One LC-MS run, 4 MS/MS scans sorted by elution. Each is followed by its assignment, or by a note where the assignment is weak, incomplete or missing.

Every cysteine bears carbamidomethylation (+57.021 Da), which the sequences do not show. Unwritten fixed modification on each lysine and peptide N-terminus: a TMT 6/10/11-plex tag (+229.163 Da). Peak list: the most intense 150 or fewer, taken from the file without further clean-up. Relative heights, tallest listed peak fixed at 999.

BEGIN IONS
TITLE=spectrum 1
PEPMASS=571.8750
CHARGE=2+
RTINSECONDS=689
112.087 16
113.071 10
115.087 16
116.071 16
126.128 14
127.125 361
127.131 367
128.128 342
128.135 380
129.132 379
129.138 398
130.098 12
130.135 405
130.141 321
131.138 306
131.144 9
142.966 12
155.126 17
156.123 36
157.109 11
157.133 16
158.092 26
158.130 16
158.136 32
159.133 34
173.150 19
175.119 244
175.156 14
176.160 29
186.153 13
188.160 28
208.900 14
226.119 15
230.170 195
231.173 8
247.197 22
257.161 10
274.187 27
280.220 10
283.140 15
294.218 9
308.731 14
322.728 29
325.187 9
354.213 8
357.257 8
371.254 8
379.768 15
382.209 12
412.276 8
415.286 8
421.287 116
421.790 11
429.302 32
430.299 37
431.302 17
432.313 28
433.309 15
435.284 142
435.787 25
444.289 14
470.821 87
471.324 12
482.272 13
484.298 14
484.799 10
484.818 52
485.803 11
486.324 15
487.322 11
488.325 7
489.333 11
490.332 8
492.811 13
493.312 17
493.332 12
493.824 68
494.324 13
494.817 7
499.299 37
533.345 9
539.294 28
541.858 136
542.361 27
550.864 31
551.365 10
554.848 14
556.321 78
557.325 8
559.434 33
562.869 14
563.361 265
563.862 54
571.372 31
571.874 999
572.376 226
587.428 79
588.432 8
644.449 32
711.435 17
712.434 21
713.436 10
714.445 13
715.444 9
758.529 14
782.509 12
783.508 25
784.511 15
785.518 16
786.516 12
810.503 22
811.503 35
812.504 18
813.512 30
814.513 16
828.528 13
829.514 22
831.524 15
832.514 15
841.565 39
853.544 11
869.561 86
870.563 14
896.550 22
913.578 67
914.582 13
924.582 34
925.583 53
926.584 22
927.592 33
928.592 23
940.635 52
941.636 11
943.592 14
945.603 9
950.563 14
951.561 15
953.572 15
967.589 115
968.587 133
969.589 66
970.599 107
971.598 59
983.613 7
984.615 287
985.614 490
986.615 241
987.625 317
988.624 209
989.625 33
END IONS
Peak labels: none made
Top candidate: none found

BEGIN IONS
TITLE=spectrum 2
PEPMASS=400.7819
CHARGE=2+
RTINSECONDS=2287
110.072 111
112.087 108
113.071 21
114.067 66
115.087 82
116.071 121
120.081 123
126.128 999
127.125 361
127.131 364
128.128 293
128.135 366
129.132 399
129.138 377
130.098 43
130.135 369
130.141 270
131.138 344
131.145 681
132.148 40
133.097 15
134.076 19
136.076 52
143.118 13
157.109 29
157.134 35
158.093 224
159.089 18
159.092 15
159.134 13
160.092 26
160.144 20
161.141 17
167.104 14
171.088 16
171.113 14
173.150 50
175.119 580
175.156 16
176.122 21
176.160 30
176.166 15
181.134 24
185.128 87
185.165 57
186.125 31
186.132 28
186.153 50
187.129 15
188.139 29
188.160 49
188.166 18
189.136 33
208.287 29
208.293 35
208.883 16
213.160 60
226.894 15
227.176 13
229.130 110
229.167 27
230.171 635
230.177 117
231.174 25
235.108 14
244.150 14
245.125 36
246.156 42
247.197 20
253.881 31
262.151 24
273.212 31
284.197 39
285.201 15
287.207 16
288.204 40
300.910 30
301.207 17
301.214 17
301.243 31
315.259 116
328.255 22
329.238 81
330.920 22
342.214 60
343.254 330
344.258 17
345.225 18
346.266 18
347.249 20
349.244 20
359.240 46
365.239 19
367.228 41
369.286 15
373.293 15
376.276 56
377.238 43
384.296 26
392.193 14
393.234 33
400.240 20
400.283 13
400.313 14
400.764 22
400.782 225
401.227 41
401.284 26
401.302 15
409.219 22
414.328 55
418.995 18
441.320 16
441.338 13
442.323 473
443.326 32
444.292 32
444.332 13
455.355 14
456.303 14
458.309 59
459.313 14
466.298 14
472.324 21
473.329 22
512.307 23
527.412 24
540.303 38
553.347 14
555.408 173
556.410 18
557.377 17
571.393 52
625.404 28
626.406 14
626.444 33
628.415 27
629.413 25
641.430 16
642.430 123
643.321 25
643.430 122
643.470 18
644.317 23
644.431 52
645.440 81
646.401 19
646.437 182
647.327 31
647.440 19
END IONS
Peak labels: none made
Top candidate: unidentified

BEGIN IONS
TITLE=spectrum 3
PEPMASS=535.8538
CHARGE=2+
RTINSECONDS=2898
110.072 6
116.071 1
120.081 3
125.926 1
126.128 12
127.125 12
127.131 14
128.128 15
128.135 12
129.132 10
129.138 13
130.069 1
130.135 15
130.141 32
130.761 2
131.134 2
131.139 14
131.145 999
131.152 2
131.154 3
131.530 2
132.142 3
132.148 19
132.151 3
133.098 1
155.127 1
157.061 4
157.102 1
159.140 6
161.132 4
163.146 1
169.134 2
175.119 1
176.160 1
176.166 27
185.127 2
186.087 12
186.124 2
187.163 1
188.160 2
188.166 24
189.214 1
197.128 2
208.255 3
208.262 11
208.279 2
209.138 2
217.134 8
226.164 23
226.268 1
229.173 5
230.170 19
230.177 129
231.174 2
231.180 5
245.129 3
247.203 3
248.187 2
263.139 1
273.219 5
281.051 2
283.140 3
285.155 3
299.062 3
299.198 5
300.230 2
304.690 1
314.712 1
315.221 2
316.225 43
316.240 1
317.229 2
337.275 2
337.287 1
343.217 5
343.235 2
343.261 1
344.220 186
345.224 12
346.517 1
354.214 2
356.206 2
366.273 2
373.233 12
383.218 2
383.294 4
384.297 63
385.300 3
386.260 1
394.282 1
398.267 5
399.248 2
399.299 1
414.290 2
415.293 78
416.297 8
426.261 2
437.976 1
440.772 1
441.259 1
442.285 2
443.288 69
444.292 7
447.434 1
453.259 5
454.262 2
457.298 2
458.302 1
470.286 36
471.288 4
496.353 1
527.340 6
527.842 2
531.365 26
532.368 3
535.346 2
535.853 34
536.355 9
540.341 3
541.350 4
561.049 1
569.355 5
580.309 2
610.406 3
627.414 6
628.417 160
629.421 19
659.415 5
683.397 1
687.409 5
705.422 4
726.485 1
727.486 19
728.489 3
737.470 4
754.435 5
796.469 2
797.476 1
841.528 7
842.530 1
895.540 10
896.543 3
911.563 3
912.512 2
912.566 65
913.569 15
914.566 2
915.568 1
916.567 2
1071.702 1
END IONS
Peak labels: none made
Top candidate: none found

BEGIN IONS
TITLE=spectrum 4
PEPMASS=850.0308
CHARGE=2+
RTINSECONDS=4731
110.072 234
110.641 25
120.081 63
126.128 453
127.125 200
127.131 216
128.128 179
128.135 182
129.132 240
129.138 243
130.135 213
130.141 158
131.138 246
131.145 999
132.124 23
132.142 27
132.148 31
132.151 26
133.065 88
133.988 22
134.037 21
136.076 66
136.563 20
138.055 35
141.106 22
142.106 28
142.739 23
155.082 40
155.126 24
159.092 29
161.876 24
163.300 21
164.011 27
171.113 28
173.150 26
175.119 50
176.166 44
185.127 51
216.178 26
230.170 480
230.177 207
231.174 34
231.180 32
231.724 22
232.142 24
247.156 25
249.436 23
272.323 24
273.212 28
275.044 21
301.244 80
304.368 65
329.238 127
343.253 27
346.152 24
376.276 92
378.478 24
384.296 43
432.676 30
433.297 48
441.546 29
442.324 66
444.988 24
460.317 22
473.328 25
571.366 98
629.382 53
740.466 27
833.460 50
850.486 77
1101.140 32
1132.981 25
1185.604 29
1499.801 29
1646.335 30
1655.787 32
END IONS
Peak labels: none made
Top candidate: no reliable match

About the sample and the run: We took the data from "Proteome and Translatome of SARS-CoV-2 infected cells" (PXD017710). The material is from Homo sapiens. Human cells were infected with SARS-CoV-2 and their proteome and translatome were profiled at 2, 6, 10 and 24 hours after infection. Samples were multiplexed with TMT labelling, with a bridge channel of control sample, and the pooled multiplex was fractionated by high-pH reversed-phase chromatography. The sample: run type: fraction series; material: cells; fraction: 7. Proteins were cut into peptides with trypsin. Acquired on Q Exactive HF with HCD.